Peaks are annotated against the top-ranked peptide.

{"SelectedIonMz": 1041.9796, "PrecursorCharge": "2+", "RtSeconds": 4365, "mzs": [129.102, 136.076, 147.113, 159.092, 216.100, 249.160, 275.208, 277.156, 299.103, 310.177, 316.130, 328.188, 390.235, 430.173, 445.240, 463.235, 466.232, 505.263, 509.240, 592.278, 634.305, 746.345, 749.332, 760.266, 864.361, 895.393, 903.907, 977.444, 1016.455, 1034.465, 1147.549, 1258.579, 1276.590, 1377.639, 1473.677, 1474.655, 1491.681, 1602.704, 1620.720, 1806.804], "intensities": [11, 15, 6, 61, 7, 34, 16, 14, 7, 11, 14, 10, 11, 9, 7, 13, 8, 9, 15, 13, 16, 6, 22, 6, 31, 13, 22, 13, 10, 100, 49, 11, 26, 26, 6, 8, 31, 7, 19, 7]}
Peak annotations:
y1 147.113
y2 275.208
y3 390.235
y4 505.263
y5 634.305
y6 749.332
y7 864.361
y8 977.444
y9 1034.465
y10 1147.549
y11 1276.590
y12 1377.639
y13 1491.681
y13^2 746.345
y14 1620.720
y15 1806.804
y15^2 903.907
b2 277.156
b3 463.235
b4 592.278
y1-H2O 129.102
y9-H2O 1016.455
y11-H2O 1258.579
y13-H2O 1473.677
y13-NH3 1474.655
y14-H2O 1602.704
y15-NH3^2 895.393
a2 249.160
internal-NT 216.100
internal-WE 316.130
internal-WEN 430.173
Y immonium 136.076
W immonium 159.092
Peptide matches:
1. YLWENTEIGIDDEDDKK (0.99)
Molecular formula: C91H135N21O35
Calculated monoisotopic mass: 2081.9429 Da
Mass error: +0.8 ppm
Bond coverage: 15 of 16
Source protein: Protein TRIGALACTOSYLDIACYLGLYCEROL 4, chloroplastic (KIW84_046252, A0A9D5AVA2)
Location: 261-277
Taxon: Pisum sativum
Neutral mass: 2081.945 Da

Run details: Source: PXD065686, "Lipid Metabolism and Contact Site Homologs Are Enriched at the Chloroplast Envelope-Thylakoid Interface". The sample analysed here came from Lathyrus oleraceus. Recorded for this sample: material: chloroplast membrane fraction; extract: sucrose gradient membrane fraction, in-gel tryptic digest. The proteins were cleaved with trypsin. MS used: Orbitrap Eclipse.